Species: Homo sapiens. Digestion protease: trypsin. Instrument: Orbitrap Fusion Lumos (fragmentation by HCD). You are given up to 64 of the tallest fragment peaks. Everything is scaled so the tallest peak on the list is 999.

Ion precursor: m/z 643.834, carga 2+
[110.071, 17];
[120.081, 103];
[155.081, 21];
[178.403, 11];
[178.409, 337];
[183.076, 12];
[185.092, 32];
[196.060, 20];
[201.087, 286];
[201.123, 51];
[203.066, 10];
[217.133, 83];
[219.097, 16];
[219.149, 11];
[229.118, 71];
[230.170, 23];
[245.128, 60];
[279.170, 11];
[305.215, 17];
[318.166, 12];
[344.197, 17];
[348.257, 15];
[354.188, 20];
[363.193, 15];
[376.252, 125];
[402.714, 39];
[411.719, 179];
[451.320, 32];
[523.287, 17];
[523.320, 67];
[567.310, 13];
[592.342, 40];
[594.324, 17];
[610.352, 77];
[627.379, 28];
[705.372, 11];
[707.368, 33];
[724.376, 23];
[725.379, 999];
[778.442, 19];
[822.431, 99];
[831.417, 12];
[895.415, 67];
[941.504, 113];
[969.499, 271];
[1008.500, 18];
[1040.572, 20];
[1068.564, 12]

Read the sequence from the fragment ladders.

The neutral mass of the precursor (m/z 643.834, 2+) is 1285.653 Da.

b ladder (N-terminus first), start = proton (1.007):
b1 376.252: +375.245 = A with the terminal +304.21
b2 523.320: +147.068 = F
b3 610.352: +87.032 = S
b4 725.379: +115.027 = D
b5 822.431: +97.052 = P
b6 969.499: +147.068 = F
b7 1068.564: +99.065 = V
From the final b ion to the full peptide (MH+, water subtracted): 200.09 = a gap that fits A + E (order open)

Partial sequence: [TMTpro]-AFSDPFV[200.09].

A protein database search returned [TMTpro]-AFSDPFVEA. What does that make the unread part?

200.09: EA, 200.080 by calculation
Whole peptide: calculated 1285.652 Da, measured 1285.653.

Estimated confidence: 0.99
Peak annotations: 120.081 is imm. F | 201.087 is y2-H2O | 201.123 is int(VE-CO) | 203.066 is int(SD) | 217.133 is int(PF-CO) | 219.097 is y2 | 229.118 is int(VE) | 245.128 is int(PF) | 305.215 is intact tag | 318.166 is y3 | 344.197 is int(PFV) | 348.257 is a1 | 376.252 is b1 | 523.320 is b2 | 592.342 is b3-H2O | 610.352 is b3 | 707.368 is b4-H2O | 725.379 is b4 | 822.431 is b5 | 941.504 is a6 | 969.499 is b6 | 1040.572 is a7 | 1068.564 is b7